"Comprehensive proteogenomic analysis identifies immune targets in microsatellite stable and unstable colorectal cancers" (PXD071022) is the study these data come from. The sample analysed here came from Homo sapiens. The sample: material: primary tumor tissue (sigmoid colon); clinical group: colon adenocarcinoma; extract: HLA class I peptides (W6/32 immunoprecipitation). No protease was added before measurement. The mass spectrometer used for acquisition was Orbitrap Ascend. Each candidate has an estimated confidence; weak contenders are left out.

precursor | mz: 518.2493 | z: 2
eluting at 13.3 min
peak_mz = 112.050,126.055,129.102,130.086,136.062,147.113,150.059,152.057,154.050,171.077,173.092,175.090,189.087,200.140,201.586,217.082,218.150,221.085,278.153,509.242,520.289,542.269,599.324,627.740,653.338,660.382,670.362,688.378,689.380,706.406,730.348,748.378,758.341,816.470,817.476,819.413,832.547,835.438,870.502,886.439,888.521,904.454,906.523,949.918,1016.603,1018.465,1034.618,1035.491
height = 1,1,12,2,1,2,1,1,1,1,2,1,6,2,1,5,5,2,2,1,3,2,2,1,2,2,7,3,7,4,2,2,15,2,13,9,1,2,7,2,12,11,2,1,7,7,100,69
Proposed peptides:
#1 SEADRAQKM [strong]
Chemical formula: C40H70N14O16S
Matched intensity: 33%
Backbone bonds with an ion: 4 of 8
From protein: Histone-lysine N-methyltransferase EHMT1 (EHMT1, Q9H9B1)
Residues the ladder does not order: S1-E2, D4-Q7
Peak labels:
  150.059 y1
  189.087 a2
  217.082 b2
  278.153 y2
  509.242 prec-H2O(2+)
  730.348 a7
  748.378 y6
  758.341 b7
  819.413 y7
  886.439 b8
  1035.491 prec